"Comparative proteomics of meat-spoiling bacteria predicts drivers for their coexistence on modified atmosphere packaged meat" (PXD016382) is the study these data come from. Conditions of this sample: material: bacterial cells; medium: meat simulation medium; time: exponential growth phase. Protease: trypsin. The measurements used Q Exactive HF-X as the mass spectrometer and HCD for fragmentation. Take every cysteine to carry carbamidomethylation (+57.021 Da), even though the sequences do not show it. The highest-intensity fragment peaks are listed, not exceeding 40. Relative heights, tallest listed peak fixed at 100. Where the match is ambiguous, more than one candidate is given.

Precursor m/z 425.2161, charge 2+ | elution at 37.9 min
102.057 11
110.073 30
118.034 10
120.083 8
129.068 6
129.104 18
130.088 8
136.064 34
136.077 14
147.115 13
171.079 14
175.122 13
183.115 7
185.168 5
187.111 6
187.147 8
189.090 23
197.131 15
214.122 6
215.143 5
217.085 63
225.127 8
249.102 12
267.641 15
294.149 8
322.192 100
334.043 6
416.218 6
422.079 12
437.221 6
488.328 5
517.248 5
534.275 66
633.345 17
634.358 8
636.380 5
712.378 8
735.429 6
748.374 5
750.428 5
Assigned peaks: {"175.122": "y1 +R", "322.192": "y2 +F", "437.221": "y3 +D", "534.275": "y4 +P", "267.641": "y4^2", "633.345": "y5 +V", "748.374": "y6 +D", "217.085": "b2 +TD", "517.248": "y4-17", "189.090": "a2", "197.131": "VP internal", "120.083": "imm. F"}
Proposed sequence: TDVPDFR [secure]
Formula: C37H56N10O13
Theoretical neutral mass: 848.4028 Da
Mass error: +17.4 ppm
Intensity explained: 54%
Backbone bonds with an ion: 6 of 6
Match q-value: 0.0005
Protein: Large ribosomal subunit protein bL19 (rplS, A0A1D2L9U0)
Protein positions: 14-20
Precursor neutral mass: 848.418 Da